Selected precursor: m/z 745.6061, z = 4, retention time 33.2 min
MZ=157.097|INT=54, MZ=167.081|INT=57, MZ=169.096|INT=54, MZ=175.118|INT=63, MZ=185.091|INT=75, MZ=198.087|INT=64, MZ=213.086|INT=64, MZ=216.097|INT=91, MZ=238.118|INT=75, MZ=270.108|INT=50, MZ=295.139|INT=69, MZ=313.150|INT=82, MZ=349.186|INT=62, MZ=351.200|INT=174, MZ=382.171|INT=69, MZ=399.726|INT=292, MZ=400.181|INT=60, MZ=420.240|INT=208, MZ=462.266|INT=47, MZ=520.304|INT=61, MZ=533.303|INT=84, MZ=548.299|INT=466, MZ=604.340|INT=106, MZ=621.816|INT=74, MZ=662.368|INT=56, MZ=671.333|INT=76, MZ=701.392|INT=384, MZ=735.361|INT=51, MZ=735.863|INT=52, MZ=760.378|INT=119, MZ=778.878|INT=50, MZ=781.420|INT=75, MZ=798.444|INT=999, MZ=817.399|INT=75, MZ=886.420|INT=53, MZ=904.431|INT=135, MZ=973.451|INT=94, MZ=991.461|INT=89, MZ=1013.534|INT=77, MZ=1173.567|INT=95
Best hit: (+304.21)-DQPDGSSLS(+79.97)PAQSPSQSQPPAASSLR
Estimated confidence: 0.95
Close rivals: nothing close
Modified residues: a TMTpro tag on the N-terminus and phosphorylation on S9
Chemical formula: C114[13C]7H197N34[15N]2O49P
Precursor mass error: +0.3 ppm
Intensity explained: 89%
Bonds covered: 13 of 25
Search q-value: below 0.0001
Protein match: Myosin phosphatase Rho-interacting protein (MPRIP, Q6WCQ1)
Location: 212-237
Organism: Homo sapiens
Measured neutral mass: 2978.395 Da
Order taken from the database: P3-D4, L8-Q16, S17-Q18, S23-L25
Marked peaks:
int SP-CO 157.097
int SP-H2O 167.081
int PA 169.096
y1 175.118
int SP 185.091
int QS-H2O 198.087
int PD 213.086
int QS 216.097
int PDG 270.108
int QSP-H2O 295.139
int QSP 313.150
y7²⁺ 351.200
y8²⁺ 399.726
int QSPS 400.181
b1 420.240
y4 462.266
a2 520.304
y5 533.303
b2 548.299
y6 604.340
y7 701.392
b4 760.378
y8-NH3 781.420
y8 798.444
b5 817.399
b6-H2O 886.420
b6 904.431
b7-H2O 973.451
b7 991.461
y10 1013.534
b9-H3PO4 1173.567

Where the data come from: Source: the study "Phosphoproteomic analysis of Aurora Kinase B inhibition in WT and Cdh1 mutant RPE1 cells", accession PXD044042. Sample species: Homo sapiens. Sample conditions: strain: RPE1; material: cells; tmt mix: wild type and Cdh1 mutant, barasertib and untreated. Digestion of the proteins employed trypsin. Peptides were fragmented with HCD and the spectra were recorded on Orbitrap Eclipse.